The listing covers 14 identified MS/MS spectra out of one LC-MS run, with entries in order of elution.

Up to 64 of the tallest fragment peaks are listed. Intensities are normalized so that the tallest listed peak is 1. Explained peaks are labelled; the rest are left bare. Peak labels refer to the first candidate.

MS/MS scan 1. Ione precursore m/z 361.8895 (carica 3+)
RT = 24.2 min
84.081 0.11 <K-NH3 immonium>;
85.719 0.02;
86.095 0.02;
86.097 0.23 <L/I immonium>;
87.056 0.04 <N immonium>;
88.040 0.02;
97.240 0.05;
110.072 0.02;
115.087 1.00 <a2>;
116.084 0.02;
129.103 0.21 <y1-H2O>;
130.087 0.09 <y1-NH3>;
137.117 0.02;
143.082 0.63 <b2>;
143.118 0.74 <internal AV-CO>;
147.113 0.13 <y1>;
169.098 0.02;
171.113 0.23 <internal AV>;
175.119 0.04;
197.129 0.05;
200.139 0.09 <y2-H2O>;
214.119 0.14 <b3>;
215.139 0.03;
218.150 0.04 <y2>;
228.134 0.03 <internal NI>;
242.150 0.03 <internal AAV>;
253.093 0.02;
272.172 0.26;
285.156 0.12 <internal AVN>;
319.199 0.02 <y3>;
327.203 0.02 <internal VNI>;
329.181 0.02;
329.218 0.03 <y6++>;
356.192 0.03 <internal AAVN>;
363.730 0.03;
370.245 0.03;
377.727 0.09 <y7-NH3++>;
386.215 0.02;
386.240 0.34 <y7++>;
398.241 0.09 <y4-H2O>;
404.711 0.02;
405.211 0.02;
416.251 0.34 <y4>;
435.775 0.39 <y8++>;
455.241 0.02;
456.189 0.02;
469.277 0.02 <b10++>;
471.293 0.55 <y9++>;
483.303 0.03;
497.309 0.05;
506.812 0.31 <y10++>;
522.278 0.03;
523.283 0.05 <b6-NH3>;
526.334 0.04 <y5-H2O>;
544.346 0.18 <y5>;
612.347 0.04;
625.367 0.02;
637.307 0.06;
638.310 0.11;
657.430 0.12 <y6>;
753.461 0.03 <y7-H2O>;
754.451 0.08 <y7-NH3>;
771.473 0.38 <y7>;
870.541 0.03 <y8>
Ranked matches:
* AAAVNIKPTAK: firm
Modifications: none
Share of listed intensity explained: 86%
Residues whose order the peaks leave open: none

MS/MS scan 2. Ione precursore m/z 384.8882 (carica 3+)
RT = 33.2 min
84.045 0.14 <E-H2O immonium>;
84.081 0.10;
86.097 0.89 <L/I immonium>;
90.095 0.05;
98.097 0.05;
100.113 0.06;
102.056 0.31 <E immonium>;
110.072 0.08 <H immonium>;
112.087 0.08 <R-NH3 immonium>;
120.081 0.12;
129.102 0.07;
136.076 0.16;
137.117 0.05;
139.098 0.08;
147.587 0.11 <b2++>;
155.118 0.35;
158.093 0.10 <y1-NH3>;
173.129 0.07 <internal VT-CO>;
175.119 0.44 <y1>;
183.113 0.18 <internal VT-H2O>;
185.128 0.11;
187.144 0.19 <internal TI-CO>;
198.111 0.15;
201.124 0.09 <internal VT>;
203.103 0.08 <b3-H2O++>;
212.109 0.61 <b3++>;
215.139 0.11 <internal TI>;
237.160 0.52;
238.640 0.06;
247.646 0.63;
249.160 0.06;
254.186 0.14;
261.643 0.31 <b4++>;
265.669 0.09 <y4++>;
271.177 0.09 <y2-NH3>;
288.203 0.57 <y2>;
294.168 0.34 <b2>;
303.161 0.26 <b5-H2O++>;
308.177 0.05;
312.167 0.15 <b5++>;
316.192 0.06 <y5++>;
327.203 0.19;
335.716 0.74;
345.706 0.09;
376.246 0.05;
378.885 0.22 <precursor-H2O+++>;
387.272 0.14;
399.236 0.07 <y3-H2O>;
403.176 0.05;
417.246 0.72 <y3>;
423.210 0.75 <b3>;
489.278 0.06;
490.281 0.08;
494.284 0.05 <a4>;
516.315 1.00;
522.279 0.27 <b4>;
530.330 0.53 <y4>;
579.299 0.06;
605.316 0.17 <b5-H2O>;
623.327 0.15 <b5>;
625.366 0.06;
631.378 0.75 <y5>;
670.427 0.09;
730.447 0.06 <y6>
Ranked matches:
* RHEVTIELR: firm
Modifications: none
Share of listed intensity explained: 63%
Residues whose order the peaks leave open: R1-H2

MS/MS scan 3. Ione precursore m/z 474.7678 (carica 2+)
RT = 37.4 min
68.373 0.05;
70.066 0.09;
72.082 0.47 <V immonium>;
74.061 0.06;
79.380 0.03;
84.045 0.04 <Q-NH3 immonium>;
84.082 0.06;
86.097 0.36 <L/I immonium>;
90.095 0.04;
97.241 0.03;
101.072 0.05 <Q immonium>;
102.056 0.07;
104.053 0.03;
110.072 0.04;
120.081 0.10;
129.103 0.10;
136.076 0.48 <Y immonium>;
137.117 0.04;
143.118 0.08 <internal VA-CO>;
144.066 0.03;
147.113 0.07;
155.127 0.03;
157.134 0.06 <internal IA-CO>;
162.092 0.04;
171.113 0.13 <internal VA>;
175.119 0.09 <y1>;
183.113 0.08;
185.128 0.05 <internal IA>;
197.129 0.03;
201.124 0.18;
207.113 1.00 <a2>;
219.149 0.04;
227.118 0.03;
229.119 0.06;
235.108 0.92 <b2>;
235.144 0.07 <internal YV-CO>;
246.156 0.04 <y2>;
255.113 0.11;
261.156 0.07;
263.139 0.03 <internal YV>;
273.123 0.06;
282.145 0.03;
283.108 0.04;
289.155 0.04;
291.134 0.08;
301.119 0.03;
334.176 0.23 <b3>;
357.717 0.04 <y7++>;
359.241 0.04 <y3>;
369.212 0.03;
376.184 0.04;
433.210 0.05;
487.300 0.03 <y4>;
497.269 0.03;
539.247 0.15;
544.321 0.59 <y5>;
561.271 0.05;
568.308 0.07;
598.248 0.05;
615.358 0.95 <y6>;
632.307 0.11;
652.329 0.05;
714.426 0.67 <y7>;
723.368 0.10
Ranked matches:
* AYVAGQIAR: firm
Modifications: none
Share of listed intensity explained: 72%
Residues whose order the peaks leave open: A1-Y2

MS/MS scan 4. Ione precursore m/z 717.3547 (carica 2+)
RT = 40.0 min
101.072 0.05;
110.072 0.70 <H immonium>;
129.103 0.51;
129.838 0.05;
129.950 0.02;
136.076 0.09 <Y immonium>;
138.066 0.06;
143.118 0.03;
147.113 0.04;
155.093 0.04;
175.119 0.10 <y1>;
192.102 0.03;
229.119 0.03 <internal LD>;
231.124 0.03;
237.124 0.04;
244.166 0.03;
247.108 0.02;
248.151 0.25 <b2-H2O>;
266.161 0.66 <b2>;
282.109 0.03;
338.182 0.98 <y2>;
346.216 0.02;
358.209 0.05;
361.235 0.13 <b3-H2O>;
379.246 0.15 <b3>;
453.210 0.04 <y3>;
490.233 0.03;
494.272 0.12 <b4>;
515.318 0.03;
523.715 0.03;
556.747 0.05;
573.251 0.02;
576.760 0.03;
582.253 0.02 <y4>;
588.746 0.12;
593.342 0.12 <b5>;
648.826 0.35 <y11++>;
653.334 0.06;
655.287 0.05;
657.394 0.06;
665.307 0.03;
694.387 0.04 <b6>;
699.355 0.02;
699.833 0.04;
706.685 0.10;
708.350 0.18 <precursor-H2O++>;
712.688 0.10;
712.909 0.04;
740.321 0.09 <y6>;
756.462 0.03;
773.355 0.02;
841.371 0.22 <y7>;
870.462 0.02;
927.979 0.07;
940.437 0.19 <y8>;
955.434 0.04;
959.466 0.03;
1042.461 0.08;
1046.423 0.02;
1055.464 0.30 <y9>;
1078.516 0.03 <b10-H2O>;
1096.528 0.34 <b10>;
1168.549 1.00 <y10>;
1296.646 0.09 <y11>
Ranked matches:
* HKLDVTSAEDYR: firm
Modifications: none
Share of listed intensity explained: 74%
Residues whose order the peaks leave open: S7-A8

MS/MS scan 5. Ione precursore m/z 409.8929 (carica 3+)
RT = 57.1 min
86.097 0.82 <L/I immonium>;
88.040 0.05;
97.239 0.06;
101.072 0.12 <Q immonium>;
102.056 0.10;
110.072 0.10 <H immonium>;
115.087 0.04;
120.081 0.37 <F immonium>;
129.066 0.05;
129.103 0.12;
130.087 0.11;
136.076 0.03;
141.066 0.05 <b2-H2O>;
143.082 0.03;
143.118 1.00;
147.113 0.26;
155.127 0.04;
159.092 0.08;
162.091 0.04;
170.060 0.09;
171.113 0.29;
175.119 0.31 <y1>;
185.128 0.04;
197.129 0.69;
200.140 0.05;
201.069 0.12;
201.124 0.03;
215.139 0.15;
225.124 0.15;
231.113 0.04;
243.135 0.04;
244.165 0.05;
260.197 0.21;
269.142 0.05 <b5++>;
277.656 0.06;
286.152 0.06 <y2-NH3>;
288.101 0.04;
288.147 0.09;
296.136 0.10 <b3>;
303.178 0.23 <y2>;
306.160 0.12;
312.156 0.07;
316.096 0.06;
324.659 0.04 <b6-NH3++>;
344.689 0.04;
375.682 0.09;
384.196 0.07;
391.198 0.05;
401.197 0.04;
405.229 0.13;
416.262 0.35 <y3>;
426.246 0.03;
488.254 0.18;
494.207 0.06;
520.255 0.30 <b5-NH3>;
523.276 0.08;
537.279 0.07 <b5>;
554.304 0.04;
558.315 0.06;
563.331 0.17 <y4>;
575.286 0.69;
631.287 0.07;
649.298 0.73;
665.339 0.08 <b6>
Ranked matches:
* SAHLQQFLQR: firm
Modifications: none
Share of listed intensity explained: 32%
Residues whose order the peaks leave open: S1-H3, L4-Q5

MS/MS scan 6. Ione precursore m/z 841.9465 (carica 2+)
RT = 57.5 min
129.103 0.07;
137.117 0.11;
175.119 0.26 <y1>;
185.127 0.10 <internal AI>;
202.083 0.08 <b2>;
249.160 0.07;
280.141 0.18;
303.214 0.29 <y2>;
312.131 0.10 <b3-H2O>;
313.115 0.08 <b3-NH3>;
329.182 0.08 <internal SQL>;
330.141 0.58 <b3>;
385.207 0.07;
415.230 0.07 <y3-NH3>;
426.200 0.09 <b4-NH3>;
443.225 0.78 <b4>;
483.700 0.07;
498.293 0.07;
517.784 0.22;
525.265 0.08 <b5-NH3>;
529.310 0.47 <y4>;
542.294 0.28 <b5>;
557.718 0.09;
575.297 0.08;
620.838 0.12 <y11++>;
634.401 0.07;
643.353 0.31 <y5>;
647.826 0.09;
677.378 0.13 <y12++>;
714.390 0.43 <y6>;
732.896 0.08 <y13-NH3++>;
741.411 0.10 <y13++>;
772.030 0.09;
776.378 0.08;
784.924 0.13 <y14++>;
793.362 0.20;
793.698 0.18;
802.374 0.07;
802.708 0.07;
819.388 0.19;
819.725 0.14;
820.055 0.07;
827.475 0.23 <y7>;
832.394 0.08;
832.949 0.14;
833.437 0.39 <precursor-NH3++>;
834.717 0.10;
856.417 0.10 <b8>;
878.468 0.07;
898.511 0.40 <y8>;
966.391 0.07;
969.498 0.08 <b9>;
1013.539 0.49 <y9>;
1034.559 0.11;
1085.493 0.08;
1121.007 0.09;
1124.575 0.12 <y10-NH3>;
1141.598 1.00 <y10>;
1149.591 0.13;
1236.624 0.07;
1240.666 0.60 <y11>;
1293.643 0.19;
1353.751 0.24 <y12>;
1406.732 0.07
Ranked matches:
* NSQLVQDAIANPEKR: firm
Modifications: none
Share of listed intensity explained: 70%
Residues whose order the peaks leave open: P12-E13

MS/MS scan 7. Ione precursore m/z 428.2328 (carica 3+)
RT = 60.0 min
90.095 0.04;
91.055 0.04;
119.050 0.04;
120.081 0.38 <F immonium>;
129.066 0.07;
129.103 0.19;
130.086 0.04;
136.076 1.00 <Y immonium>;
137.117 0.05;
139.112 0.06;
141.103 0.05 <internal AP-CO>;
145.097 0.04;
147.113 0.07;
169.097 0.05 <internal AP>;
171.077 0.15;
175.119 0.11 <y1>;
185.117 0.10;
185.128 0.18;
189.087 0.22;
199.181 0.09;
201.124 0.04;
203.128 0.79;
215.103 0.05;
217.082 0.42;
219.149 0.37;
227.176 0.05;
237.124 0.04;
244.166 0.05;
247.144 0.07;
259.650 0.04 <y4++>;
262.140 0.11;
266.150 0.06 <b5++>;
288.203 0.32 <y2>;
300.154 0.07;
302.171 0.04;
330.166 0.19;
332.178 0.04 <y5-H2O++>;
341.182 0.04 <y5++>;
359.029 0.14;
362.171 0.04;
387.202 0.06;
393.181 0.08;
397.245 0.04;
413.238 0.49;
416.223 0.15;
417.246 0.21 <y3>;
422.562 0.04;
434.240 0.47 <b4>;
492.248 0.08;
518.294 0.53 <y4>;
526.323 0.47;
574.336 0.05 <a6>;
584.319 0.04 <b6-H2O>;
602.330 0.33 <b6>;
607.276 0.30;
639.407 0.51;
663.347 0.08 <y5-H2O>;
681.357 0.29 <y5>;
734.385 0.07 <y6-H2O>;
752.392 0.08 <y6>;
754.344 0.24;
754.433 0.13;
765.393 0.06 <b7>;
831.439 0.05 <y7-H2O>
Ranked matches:
* KFSAPAYTEIR: firm
Modifications: none
Share of listed intensity explained: 40%
Residues whose order the peaks leave open: K1-A4

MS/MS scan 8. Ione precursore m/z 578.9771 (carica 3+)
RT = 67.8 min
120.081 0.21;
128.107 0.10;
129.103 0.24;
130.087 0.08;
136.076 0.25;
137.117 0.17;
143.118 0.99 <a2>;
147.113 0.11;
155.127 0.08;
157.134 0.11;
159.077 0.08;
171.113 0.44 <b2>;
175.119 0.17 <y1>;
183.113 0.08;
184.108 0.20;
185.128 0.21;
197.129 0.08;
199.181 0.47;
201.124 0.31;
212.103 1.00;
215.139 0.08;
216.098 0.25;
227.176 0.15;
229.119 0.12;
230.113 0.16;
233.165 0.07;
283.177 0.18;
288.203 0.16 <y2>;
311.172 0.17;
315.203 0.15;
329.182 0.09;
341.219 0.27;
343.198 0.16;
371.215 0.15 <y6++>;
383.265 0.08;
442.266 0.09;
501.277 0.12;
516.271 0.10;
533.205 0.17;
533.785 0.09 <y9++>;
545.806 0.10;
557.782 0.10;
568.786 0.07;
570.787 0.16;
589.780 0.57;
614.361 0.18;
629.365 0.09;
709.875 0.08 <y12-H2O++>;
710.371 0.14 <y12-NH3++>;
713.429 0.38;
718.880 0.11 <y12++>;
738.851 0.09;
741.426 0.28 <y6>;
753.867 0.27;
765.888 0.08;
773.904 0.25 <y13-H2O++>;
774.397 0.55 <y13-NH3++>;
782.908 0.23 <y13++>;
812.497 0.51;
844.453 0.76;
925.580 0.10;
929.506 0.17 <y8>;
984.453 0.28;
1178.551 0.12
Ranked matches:
* AVQQELHSTPNLEIR: firm
Modifications: none
Share of listed intensity explained: 27%
Residues whose order the peaks leave open: A1-V2, Q4-L6, S8-T9, P10-E13

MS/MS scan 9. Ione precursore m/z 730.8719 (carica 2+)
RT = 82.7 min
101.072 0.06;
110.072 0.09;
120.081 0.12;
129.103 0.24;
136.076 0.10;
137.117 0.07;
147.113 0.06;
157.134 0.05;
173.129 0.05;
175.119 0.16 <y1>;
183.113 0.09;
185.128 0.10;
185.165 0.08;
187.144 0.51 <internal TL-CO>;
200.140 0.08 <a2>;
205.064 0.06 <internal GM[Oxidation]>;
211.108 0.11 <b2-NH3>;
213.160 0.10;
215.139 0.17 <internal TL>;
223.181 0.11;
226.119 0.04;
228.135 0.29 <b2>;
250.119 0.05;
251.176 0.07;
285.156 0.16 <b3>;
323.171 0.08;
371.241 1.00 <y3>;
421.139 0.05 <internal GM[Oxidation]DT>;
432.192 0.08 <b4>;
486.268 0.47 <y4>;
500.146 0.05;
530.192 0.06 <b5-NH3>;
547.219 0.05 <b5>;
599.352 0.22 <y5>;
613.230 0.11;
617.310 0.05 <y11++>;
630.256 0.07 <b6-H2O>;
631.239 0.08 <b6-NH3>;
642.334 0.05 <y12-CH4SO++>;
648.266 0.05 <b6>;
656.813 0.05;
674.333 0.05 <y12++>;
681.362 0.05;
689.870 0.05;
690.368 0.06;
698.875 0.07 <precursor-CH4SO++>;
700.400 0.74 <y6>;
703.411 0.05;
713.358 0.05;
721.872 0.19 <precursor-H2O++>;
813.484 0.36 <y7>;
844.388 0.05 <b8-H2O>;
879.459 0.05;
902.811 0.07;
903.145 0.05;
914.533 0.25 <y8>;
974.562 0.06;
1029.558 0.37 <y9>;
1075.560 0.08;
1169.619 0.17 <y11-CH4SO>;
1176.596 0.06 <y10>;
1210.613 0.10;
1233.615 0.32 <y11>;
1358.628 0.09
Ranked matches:
* INGM[Oxidation]DTLTIDPVR: good
Modifications: oxidation on M4
Share of listed intensity explained: 72%
Residues whose order the peaks leave open: P11-V12

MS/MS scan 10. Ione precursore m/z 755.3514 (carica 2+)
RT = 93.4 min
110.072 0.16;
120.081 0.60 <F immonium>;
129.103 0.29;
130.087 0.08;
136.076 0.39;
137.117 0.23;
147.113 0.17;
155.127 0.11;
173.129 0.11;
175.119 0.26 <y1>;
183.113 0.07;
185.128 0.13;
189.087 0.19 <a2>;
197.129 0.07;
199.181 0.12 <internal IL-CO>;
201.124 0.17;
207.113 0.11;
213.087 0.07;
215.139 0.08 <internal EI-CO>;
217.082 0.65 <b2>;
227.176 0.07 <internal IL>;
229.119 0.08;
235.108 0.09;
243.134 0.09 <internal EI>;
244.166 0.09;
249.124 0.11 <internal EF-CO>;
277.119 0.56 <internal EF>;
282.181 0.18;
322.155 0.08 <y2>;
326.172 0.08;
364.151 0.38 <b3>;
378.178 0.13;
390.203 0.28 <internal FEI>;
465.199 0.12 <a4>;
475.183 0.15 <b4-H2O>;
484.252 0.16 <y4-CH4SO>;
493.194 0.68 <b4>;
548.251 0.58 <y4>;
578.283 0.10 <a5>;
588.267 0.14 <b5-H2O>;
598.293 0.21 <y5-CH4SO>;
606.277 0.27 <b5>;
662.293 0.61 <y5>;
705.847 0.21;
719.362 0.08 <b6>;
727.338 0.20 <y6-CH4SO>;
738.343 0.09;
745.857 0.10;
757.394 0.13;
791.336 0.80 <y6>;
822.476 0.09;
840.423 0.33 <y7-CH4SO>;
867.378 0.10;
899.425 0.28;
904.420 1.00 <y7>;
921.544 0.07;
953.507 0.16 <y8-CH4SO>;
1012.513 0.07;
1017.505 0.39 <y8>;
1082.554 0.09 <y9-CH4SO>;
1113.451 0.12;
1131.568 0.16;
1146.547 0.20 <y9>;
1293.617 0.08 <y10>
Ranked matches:
* SEFEILENPEM[Oxidation]R: firm
Modifications: oxidation on M11
Share of listed intensity explained: 70%
Residues whose order the peaks leave open: S1-E2, P9-E10

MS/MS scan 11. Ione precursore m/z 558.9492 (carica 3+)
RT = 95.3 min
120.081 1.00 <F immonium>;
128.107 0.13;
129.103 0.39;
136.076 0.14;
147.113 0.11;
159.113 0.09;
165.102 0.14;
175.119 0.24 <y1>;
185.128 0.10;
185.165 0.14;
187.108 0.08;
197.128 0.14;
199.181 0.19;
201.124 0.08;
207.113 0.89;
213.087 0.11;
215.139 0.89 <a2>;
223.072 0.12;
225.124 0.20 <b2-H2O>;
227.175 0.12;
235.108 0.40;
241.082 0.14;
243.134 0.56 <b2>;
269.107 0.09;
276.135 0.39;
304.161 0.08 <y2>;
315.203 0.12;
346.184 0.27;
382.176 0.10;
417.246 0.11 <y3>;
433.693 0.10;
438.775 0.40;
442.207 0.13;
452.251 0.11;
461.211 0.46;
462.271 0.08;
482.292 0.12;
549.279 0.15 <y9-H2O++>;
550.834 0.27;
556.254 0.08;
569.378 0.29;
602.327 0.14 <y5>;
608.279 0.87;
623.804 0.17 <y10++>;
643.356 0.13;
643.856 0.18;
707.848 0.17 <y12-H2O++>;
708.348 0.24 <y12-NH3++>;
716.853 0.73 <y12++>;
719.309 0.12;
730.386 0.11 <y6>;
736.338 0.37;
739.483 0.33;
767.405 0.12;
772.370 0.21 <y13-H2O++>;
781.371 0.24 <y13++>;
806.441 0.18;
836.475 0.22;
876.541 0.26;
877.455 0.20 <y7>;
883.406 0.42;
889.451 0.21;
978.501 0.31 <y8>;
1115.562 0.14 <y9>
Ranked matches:
* LESVMHTFQNAIER: firm
Modifications: none
Share of listed intensity explained: 37%
Residues whose order the peaks leave open: S3-V4, N10-A11

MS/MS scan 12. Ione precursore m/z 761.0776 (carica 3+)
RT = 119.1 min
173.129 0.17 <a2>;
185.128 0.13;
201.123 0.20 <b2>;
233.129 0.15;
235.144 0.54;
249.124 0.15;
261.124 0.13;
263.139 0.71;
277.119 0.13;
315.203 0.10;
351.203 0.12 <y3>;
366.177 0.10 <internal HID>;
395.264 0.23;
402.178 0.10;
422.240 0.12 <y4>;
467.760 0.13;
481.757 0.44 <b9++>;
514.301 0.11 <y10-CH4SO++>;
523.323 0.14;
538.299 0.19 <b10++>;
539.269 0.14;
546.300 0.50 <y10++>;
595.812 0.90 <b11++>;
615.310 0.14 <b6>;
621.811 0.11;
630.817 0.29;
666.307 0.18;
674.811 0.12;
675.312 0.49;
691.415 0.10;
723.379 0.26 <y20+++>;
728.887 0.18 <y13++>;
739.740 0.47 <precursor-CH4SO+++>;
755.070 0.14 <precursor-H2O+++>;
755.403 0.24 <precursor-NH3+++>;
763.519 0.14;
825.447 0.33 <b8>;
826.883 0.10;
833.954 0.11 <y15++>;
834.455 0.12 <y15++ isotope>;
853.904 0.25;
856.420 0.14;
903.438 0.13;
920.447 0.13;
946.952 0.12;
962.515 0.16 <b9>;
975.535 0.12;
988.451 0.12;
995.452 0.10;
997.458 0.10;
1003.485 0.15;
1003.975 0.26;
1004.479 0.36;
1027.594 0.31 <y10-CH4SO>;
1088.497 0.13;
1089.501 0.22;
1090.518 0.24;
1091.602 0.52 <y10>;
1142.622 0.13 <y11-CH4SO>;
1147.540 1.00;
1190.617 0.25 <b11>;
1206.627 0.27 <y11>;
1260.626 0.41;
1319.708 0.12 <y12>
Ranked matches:
* LSGDKNPLHIDPQM[Oxidation]ALLAGFK: good
Modifications: oxidation on M14
Share of listed intensity explained: 44%
Residues whose order the peaks leave open: G3-N6, P7-L8, P12-L17, G19-K21

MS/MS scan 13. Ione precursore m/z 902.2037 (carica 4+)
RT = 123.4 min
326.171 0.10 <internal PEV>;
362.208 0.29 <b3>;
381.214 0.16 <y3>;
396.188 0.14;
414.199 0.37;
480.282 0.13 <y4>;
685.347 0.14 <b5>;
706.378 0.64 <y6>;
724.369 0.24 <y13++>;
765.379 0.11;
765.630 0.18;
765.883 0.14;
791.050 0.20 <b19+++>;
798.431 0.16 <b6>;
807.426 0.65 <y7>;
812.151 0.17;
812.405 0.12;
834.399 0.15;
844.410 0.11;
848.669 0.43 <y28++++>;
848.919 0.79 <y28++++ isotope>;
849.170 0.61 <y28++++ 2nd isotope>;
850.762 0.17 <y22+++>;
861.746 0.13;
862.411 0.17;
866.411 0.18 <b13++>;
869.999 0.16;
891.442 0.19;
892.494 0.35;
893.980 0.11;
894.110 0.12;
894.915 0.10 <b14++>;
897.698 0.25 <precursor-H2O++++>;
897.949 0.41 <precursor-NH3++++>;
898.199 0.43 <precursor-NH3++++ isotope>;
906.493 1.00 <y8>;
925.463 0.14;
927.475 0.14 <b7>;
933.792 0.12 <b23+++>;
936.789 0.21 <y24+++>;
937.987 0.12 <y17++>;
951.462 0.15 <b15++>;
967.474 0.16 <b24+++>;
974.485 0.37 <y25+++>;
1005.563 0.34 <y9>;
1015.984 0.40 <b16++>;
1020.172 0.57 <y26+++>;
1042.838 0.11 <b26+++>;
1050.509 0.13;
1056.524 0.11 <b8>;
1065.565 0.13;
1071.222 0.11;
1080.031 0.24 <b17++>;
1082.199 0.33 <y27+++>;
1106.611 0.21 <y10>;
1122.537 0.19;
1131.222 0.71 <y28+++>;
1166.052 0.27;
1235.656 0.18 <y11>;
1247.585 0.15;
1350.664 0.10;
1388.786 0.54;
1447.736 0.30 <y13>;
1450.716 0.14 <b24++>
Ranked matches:
* TIFWHLEEERNFEGLEKPDETVVTPEVYAK: firm
Modifications: none
Share of listed intensity explained: 73%
Residues whose order the peaks leave open: T1-I2, E9-E13, P18-D19, P25-E26, Y28-K30

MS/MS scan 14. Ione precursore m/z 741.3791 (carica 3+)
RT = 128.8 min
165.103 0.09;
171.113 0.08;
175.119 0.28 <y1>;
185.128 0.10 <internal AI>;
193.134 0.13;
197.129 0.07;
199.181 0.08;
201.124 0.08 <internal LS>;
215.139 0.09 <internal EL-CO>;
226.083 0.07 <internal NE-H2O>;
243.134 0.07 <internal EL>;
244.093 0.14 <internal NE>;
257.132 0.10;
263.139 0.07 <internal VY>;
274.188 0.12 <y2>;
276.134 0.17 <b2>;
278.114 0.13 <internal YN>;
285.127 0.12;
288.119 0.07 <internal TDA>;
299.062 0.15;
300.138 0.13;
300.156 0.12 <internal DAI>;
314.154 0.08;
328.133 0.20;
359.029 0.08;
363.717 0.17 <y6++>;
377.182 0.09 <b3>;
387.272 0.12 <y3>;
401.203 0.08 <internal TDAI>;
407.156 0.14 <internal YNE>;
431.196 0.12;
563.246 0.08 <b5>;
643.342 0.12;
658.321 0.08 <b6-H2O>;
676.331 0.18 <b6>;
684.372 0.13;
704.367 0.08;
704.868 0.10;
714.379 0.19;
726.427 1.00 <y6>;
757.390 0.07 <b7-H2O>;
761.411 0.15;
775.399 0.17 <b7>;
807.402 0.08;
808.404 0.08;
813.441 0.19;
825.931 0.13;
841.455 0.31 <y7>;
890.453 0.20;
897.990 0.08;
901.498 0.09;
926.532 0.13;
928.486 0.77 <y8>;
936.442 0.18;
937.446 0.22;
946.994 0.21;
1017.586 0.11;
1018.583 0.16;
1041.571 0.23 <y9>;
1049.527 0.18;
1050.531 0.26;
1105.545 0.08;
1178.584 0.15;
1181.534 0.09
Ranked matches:
* FQTDAIVYNELSDPNQLVR: firm
Modifications: none
Share of listed intensity explained: 51%
Residues whose order the peaks leave open: F1-Q2, D4-A5, Y8-E10, P14-Q16

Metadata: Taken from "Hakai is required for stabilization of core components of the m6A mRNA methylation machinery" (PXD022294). Species sampled: Drosophila melanogaster. Experimental condition: strain: S2R+; material: cells; silac mix: Hakai knockdown (heavy) vs lacZ control knockdown (light), forward. Digestion: trypsin. Precursors were fragmented using HCD; instrument: Q Exactive Plus.